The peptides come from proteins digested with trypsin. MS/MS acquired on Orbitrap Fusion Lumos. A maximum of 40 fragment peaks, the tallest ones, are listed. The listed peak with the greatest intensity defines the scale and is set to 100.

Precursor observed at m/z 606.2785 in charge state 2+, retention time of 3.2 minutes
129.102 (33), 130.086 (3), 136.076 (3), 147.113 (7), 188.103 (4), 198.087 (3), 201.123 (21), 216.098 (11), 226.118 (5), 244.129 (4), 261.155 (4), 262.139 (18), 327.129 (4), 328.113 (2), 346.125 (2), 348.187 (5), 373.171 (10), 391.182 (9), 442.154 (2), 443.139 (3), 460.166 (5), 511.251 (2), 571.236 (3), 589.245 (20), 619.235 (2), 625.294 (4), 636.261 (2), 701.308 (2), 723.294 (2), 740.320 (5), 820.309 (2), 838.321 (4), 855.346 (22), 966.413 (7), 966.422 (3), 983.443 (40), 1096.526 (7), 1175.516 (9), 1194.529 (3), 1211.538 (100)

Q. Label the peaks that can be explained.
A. 983.44 y_8, 129.10 y_1-H2O, 855.35 y_7, 201.12 a_2, 147.11 y_1, 966.41 y_8-NH3, 1096.53 y_9, 740.32 y_6, 348.19 y_3, 261.16 y_2, 244.13 y_2-NH3, 625.29 y_5, 838.32 y_7-NH3, 130.09 y_1-NH3, 136.08 imm. Y, 723.29 y_6-NH3, 511.25 y_4, 701.31 b_6

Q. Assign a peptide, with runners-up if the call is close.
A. DIKDDNYSNK
How sure: 0.99

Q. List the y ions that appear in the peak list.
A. y1, y2, y3, y4, y5, y6, y7, y8 and y9.